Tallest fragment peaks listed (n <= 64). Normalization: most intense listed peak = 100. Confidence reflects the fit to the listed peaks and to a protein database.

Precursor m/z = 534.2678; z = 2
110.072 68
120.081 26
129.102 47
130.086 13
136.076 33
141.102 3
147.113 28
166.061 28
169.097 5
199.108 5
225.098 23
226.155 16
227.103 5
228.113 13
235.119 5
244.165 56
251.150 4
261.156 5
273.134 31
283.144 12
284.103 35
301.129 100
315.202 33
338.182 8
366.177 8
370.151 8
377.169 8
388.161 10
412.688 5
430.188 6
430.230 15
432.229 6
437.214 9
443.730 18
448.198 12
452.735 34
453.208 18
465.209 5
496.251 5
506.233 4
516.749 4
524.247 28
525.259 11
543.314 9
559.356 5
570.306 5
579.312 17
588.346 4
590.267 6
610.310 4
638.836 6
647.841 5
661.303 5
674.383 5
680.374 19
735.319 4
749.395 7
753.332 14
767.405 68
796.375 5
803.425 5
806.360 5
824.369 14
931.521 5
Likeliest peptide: YHSHIDAPK - 99%
Modifications: none
Elemental formula: C48H70N14O14
Share of listed intensity explained: 73%
Bond coverage: 8 of 8
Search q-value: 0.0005
Observed mass: 1066.521 Da
Cleavage: one end was not made by the enzyme
Fragment annotation: immonium H = 110.072 | y(1)-H2O = 129.102 | y(1)-NH3 = 130.086 | immonium Y = 136.076 | int AP-CO = 141.102 | y(1) = 147.113 | int AP = 169.097 | int HS = 225.098 | y(2)-H2O = 226.155 | y(2) = 244.165 | int HI = 251.150 | a(2) = 273.134 | b(2) = 301.129 | y(3) = 315.202 | int SHI = 338.182 | int HID = 366.177 | b(3)-H2O = 370.151 | b(6)^2 = 377.169 | b(3) = 388.161 | b(7)^2 = 412.688 | y(4) = 430.230 | int HIDA = 437.214 | y(8)-H2O^2 = 443.730 | y(8)^2 = 452.735 | int SHID = 453.208 | precursor-H2O^2 = 525.259 | y(5) = 543.314 | y(6) = 680.374 | b(6)-H2O = 735.319 | y(7)-H2O = 749.395 | b(6) = 753.332 | y(7) = 767.405 | a(7) = 796.375 | b(7)-H2O = 806.360 | b(7) = 824.369

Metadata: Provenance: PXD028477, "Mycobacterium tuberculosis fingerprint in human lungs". Organisms in this study: Homo sapiens and Mycobacterium tuberculosis H37Rv. Sample conditions: material: exhaled breath condensate; extract: total protein, trypsin digest. Peptides were produced with trypsin as the protease. These spectra were measured on Q Exactive HF-X.